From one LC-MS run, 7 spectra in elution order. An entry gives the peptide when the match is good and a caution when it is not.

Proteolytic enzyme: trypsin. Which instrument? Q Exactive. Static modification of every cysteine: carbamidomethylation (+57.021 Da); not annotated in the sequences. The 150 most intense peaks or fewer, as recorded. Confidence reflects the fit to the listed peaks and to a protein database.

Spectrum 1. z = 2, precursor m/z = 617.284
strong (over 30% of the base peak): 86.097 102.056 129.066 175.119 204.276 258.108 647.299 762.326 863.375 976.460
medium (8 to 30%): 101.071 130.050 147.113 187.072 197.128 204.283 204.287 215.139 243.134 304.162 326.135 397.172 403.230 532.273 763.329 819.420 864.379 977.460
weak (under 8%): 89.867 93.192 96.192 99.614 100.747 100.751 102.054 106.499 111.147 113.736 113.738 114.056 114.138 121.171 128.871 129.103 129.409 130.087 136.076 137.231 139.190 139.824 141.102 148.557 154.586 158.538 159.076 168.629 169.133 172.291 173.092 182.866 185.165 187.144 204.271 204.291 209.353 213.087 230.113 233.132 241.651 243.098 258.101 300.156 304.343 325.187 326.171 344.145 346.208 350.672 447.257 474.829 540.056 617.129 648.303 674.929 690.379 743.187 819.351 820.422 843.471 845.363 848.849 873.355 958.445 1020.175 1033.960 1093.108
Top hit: unassigned

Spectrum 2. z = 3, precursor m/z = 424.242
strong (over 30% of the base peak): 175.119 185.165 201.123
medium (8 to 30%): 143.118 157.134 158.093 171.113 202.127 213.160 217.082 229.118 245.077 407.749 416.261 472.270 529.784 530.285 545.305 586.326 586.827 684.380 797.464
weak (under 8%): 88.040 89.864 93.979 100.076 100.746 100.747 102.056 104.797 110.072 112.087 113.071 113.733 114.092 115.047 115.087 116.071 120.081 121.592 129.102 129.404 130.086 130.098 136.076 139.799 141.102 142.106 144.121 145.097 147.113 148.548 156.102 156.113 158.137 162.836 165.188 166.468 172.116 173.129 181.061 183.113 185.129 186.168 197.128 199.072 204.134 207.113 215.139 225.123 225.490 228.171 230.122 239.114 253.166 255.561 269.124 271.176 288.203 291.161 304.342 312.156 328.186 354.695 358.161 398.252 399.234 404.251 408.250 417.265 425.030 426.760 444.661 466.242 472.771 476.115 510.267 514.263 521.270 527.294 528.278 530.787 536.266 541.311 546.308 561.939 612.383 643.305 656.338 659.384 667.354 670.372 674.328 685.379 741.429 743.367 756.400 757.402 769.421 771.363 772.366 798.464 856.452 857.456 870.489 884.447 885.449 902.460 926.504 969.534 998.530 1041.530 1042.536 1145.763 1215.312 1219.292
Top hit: no confident match

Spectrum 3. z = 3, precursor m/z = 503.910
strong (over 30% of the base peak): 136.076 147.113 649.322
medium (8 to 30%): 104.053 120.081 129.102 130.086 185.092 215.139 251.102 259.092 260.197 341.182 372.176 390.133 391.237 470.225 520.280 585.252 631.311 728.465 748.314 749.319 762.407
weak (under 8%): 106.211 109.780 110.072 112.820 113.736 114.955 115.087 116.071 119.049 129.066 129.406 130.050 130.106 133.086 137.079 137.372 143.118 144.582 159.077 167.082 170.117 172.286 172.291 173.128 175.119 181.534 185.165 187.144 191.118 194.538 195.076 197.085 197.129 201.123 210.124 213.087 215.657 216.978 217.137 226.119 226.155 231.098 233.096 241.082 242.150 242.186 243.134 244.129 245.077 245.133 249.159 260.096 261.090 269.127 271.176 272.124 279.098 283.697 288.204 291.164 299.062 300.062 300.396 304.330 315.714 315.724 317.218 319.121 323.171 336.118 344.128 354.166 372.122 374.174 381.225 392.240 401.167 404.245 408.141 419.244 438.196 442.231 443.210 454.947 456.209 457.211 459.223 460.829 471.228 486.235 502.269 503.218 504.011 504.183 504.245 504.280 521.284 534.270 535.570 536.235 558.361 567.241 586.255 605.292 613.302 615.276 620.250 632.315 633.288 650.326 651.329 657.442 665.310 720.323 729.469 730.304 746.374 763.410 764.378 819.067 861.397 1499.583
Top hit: unidentified

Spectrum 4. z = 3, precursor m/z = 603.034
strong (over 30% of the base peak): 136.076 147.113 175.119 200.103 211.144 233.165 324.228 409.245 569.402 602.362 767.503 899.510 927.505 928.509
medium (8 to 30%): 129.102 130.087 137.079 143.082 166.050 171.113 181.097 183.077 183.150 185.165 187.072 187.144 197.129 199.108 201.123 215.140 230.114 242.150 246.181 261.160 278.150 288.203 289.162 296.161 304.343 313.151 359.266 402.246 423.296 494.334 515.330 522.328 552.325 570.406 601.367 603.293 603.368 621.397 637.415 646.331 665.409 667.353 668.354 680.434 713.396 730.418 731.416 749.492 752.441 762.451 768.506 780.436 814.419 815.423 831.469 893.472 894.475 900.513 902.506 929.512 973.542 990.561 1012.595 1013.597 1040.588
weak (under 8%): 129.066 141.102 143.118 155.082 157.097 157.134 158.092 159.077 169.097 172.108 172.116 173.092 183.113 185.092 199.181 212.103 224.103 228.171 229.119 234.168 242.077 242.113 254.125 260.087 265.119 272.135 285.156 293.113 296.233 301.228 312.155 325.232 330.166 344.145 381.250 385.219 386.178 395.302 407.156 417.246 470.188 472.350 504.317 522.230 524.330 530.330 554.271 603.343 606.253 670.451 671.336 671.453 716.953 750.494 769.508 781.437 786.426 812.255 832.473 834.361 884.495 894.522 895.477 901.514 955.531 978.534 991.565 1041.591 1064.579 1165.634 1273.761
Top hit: FLD[Methyl]NRPGLIPTPLIVK
Estimated confidence: about even
Runners-up: FLDNR[Methyl]PGLIPTPLIVK (less likely)
Fragment assignments (best match):
129.102: y1-18
130.087: y1-17
147.113: y1
228.171: y2-18
233.165: a2
234.168: a2 13C
246.181: y2
261.160: b2
278.150: int. PTP-18
296.161: int. PTP
324.228: int. LIP
325.232: int. LIP 13C
359.266: y3
381.250: int. PGLI
409.245: int. IPTP
423.296: int. PLIV
472.350: y4
522.328: int. PTPLI
569.402: y5
570.406: y5 13C
621.397: int. PTPLIV
670.451: y6
671.453: y6 13C
749.492: y7-18
750.494: y7-18 13C
767.503: y7
768.506: y7 13C
769.508: y7 13C2
786.426: a7
814.419: b7
815.423: b7 13C
899.510: a8
900.513: a8 13C
901.514: a8 13C2
927.505: b8
928.509: b8 13C
929.512: b8 13C2
1012.595: a9
1013.597: a9 13C
1040.588: b9
1041.591: b9 13C

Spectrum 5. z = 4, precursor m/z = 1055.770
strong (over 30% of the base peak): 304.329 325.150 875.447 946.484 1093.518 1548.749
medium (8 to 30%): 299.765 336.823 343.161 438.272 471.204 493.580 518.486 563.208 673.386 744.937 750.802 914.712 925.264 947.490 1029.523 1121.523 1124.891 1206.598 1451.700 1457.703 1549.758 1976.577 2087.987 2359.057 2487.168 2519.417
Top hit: VIESGPNDHVFVYFTDHGAPGLVAFPSGTLM[Oxidation]ASDLNDAIK selected as M+2
Estimated confidence: about even
Fragment assignments:
343.161: int. DLN
438.272: int. PGLVA
673.386: y6
875.447: y8
946.484: y9
947.490: y9 13C
1029.523: y10-64
1093.518: y10
1206.598: y11
1451.700: y14
1457.703: b13
1548.749: y15
1549.758: y15 13C

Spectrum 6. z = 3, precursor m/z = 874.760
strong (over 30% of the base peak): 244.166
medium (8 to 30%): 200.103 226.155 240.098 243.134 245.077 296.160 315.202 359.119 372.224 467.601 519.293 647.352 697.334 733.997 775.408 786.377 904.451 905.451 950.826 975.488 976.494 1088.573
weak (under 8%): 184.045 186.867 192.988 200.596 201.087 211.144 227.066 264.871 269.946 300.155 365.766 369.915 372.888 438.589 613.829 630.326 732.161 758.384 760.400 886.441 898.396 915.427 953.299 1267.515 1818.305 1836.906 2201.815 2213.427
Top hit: ELAAQMAAEFLNEDLAEQQFGAPK selected as M+1
Estimated confidence: almost certain
Order not fixed by the main ion series: E1-L2, A3-A8, F10-D14, P23-K24
Fragment assignments:
200.103: int. AQ
201.087: int. AE
226.155: y2-18
227.066: int. ED-18
243.134: b2
244.166: y2
245.077: int. ED
296.160: b3-18
300.155: int. DLA
315.202: y3
359.119: int. NED
372.224: y4
519.293: y5
630.326: y6-17
647.352: y6
697.334: b7-18
758.384: y7-17
775.408: y7
786.377: b8
886.441: y8-18
898.396: b9-17
904.451: y8
905.451: y8 13C
915.427: b9
975.488: y9
976.494: y9 13C
1088.573: y10

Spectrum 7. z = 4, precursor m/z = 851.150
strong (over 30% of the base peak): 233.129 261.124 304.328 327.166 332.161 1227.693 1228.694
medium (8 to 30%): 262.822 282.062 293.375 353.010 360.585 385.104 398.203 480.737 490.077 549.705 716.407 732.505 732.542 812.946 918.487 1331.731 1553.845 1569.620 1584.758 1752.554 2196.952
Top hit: YSHFDIAGSCDDFPYAPTGAPLVAMATHFLK selected as M+2
Estimated confidence: about even
Fragment assignments:
327.166: int. APTG
332.161: int. PYA
716.407: y6
812.946: y16^2
918.487: y8
1227.693: y11
1228.694: y11 13C
1553.845: y15